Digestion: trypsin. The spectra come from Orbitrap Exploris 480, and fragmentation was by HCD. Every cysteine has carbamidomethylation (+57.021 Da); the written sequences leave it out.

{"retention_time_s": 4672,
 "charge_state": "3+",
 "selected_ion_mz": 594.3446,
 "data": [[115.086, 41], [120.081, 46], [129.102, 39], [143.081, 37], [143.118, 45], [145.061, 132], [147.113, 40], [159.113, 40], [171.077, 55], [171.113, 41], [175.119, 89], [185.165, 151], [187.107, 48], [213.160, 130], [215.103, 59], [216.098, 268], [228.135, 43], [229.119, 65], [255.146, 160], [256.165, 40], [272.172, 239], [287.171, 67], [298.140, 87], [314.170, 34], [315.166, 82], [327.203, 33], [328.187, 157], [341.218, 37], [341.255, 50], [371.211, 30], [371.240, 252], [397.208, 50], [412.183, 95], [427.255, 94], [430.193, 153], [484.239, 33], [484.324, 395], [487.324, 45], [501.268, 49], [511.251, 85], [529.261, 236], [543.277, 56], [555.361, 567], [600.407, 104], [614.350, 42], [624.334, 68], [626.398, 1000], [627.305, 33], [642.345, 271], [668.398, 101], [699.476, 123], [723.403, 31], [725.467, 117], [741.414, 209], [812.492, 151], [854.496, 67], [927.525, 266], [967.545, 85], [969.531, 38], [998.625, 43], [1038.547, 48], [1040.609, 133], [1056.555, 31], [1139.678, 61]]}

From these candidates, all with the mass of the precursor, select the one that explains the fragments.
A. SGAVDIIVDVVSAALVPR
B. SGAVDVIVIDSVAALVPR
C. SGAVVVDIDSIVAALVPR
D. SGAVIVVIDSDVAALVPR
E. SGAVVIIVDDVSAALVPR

Option B.

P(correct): 0.99
Marked peaks: 626.40 (y6+), 555.36 (y5+), 484.32 (y4+), 642.35 (b7+), 216.10 (b3+), 927.53 (y9+), 371.24 (y3+), 272.17 (y2+), 529.26 (b6+), 741.41 (b8+), 255.15 (y2-NH3+), 328.19 (internal DVI), 430.19 (b5+), 185.17 (internal VI-CO), 812.49 (y8+), 1040.61 (y10+), 145.06 (b2+), 213.16 (internal VI), 725.47 (y7+), 412.18 (b5-H2O+), 427.26 (internal VDVI), 175.12 (y1+), 511.25 (b6-H2O+), 315.17 (b4+), 624.33 (b7-H2O+), 287.17 (a4+), 854.50 (b9+), 229.12 (internal ID), 1139.68 (y11+), 215.10 (internal VD), 501.27 (a6+), 1038.55 (b11-H2O+), 187.11 (internal SV), 143.12 (internal AV-CO), 228.14 (internal GAV), 614.35 (a7+), 115.09 (internal AA-CO), 171.11 (internal AV), 159.11 (internal SV-CO), 256.17 (internal AAL), 969.53 (b10+), 143.08 (internal AA), 314.17 (internal VDV), 1056.56 (b11+), 723.40 (b8-H2O+)
Probably co-isolated: KLVPTELGEIVINLLK/3 at m/z 593.71, with 147.11 (y1+), 341.26 (b3+), 487.32 (y4+), 600.41 (y5+), 668.40 (b6+), 699.48 (y6+), 967.55 (b9+), 998.63 (y9+)